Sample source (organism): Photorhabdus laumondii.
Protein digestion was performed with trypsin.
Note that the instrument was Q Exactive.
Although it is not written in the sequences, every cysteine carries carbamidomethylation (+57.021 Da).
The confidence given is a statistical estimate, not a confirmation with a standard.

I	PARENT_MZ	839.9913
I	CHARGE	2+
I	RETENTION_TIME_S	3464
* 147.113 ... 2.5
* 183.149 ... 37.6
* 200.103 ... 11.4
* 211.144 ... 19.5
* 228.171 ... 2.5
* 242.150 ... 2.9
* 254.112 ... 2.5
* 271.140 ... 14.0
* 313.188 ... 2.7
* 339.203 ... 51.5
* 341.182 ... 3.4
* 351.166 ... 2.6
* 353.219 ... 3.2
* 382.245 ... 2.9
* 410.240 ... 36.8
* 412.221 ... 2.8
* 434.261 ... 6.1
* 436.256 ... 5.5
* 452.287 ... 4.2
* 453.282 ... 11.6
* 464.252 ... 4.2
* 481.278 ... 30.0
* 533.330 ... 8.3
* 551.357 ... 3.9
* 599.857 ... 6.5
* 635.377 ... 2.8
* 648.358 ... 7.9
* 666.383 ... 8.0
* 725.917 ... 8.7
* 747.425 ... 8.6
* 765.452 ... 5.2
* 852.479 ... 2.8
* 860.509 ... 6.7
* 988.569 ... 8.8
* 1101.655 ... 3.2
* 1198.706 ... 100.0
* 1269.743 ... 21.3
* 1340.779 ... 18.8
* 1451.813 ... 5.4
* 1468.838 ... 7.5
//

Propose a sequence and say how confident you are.
PIQAAPIQIVDVSSLK, 0.99

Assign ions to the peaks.
147.113	y1
183.149	a2
200.103	internal QA
211.144	b2
242.150	internal IQ
271.140	internal QAA
313.188	internal IQA
339.203	b3
353.219	internal AAPI
382.245	a4
410.240	b4
434.261	y4
452.287	internal PIQI
453.282	a5
464.252	b5-NH3
481.278	b5
533.330	y5
551.357	internal PIQIV
599.857	y11++
635.377	y12++
648.358	y6
666.383	internal PIQIVD
725.917	y14-H2O++
747.425	y7
860.509	y8
988.569	y9
1101.655	y10
1198.706	y11
1269.743	y12
1340.779	y13
1451.813	y14-NH3
1468.838	y14

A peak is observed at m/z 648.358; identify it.
The annotation at m/z 648.358 is y6, which stands for the last 6 residues (DVSSLK), charge 1+.

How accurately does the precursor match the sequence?
The calculated m/z is 839.9905, so the error is +0.9 ppm.